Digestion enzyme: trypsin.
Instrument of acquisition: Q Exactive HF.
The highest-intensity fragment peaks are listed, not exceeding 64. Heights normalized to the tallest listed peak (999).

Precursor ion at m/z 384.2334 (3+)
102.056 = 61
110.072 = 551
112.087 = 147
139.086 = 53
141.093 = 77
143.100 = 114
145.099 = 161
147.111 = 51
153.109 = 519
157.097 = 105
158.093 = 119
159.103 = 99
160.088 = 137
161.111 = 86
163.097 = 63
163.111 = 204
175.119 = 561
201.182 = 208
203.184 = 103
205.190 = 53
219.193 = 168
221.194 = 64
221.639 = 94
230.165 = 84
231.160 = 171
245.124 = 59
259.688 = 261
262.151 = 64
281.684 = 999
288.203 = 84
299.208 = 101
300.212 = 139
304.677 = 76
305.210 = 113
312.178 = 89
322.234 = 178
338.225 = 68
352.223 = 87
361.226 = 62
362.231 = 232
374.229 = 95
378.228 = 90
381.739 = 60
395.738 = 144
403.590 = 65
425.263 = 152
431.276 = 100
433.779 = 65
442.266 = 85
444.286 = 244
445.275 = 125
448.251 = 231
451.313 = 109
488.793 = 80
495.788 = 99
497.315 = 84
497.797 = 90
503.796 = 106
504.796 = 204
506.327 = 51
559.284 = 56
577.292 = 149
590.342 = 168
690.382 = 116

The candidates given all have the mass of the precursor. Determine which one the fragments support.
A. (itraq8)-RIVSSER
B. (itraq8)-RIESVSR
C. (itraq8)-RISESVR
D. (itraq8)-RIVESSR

B: (itraq8)-RIESVSR. Matched b and y ion counts: 5 for A, 11 for B, 7 for C and 7 for D.

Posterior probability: 99%
Peak labels:
  102.056 immonium E
  112.087 immonium R-NH3
  158.093 y_1-NH3
  175.119 y_1
  231.160 b_1^2+
  245.124 y_2-NH3
  262.151 y_2
  352.223 b_3^2+
  361.226 y_3
  378.228 p-H2O^3+
  395.738 b_4^2+
  445.275 b_5^2+
  448.251 y_4
  488.793 b_6^2+
  559.284 y_5-H2O
  577.292 y_5
  690.382 y_6